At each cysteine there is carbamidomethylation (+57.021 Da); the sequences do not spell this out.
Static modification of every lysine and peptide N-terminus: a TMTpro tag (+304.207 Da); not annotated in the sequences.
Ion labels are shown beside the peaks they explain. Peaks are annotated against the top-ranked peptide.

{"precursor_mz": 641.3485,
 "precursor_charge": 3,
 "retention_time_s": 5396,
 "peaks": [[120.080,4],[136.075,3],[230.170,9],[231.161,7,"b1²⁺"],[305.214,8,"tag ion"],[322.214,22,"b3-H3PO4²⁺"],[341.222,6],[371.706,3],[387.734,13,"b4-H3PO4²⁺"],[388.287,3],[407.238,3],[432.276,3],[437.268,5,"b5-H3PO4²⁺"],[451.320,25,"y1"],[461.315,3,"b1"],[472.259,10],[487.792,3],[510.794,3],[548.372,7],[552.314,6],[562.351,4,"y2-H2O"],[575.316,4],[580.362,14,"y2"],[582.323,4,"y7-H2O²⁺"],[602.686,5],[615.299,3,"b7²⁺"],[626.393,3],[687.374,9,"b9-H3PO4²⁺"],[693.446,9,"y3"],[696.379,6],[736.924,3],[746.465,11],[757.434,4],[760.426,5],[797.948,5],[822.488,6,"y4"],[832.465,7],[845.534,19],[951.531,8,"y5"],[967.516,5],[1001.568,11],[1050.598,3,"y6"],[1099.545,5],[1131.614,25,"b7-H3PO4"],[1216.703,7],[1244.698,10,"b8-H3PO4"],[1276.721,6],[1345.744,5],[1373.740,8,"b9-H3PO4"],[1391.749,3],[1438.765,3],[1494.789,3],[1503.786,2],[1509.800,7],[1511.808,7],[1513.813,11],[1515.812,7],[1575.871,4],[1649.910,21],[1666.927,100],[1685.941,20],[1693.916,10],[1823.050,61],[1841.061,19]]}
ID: RIS(+79.97)MVEELEK
Confidence in the match: 99%
Other possibilities: none in contention
Calculated monoisotopic mass: 1921.0241 Da
Mass error: -0.2 ppm
Matched intensity: 29%
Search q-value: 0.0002
Source protein: Lysine--tRNA ligase (Kars1, Q99MN1)
Taxon: Mus musculus
Observed mass: 1921.024 Da
Stretches of unproven order: I2-M4

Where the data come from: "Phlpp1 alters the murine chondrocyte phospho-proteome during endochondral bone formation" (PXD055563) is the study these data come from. Sampled organism(s): Mus musculus. Conditions of this sample: material: chondrocytes; extract: phosphopeptide enriched (Fe-NTA); fraction: 08. Peptides were produced with trypsin as the protease. Which instrument? Orbitrap Fusion Lumos.